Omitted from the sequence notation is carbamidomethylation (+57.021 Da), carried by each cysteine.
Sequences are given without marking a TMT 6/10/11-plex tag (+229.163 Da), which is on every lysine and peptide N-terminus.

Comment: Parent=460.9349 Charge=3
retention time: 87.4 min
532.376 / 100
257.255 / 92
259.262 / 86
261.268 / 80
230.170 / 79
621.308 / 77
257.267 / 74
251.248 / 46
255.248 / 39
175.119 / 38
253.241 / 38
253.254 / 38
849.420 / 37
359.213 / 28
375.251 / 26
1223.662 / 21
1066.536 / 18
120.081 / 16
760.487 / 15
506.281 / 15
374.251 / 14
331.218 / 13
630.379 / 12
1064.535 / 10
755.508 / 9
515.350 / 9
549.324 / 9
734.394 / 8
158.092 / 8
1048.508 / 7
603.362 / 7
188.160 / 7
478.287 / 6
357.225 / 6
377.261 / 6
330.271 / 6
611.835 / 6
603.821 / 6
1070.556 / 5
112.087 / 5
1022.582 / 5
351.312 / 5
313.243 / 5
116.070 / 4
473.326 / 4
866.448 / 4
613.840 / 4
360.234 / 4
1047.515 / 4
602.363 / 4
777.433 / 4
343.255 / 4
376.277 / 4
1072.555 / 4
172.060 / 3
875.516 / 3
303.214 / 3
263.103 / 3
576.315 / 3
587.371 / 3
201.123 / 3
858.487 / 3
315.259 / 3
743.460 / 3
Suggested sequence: EFDLDKR, probability 99%
Modified residues: only the fixed ones; Molecular formula: C56[13C]8H103N13[15N]2O18; Monoisotopic mass: 1379.7815 Da; Mass error: +1.0 ppm; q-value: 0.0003; Taxon: Mytilus galloprovincialis
What each peak is:
* 532.376 = y(2)
* 230.170 = tag ion
* 621.308 = b(3)
* 175.119 = y(1)
* 849.420 = b(5)
* 359.213 = b(1)
* 120.081 = imm. F
* 760.487 = y(4)
* 506.281 = b(2)
* 331.218 = a(1)
* 630.379 = y(3)-NH3
* 515.350 = y(2)-NH3
* 734.394 = b(4)
* 158.092 = y(1)-NH3
* 478.287 = a(2)
* 112.087 = imm. R-NH3
* 1022.582 = y(6)
* 875.516 = y(5)
* 858.487 = y(5)-NH3
* 743.460 = y(4)-NH3

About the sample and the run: The sample was taken from Mytilus galloprovincialis. Cleaved with trypsin. MS used: LTQ Orbitrap Elite.